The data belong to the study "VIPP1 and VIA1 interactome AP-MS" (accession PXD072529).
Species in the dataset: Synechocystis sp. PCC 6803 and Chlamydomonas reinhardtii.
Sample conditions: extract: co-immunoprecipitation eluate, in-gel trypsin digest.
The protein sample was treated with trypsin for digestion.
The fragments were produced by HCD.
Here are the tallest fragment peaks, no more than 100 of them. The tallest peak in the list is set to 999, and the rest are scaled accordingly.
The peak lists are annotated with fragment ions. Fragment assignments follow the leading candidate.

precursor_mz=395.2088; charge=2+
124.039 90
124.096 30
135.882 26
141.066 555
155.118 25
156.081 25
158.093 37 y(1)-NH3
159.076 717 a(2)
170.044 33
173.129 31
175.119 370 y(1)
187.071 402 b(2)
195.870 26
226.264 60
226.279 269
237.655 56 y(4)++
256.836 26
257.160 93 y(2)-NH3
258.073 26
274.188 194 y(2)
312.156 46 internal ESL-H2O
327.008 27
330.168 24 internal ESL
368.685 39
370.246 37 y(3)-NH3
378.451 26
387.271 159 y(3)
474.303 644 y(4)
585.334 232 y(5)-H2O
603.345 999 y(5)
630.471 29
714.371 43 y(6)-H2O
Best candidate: GEESLVR (confident)
Monoisotopic mass: 788.4028 Da; Matched intensity: 75%; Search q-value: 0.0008; Source protein: UDP-3-O-acyl-N-acetylglucosamine deacetylase (CHLRE_16g653350v5, A0A2K3CSZ9); Residues: 151-157; Taxon: Chlamydomonas reinhardtii; Precursor neutral mass: 788.403 Da; Order not fixed by the main ion series: G1-E2